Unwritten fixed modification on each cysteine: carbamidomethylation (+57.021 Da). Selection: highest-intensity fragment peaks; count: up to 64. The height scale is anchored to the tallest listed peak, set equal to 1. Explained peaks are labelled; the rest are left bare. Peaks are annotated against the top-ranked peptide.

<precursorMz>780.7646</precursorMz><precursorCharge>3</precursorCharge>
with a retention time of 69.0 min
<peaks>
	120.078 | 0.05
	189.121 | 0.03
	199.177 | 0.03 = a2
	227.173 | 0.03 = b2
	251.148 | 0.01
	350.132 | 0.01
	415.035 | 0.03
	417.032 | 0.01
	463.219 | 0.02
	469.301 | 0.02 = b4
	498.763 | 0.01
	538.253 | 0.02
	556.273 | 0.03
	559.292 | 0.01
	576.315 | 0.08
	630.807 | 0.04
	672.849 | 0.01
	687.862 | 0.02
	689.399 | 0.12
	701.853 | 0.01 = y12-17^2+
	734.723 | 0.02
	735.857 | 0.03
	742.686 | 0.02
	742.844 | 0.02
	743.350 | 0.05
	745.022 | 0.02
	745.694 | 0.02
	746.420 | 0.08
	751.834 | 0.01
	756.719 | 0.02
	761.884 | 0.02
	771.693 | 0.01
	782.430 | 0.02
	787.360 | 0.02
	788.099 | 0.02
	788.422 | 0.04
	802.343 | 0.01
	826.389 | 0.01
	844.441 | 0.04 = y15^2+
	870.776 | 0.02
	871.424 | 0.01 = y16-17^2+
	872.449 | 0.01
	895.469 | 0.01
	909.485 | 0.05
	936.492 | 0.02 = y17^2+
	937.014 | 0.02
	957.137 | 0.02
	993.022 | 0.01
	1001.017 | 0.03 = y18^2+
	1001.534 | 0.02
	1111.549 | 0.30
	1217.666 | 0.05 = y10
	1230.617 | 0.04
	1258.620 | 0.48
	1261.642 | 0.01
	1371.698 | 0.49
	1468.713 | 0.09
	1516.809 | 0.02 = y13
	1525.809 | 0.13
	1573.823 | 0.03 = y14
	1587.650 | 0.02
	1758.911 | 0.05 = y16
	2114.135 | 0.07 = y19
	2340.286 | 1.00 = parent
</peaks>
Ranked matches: {"IILELANGPTTPEADEILFKR": "90%"}
Modifications: none
Explained intensity: 35%
Bonds covered: 8 of 20
Protein match: Glutamate dehydrogenase (CPM_1207, A0A1N5V2F4)
Location: 312-332
Precursor neutral mass: 2339.272 Da
Order not shown by the fragments: P9-T11, P12-R21

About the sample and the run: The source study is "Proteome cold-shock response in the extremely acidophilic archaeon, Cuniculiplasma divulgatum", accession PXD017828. This one is from Cuniculiplasma divulgatum. Recorded for this sample: strain: S5 (JCM 30642T); material: cells; medium: modified DSMZ medium 88. enzyme=trypsin.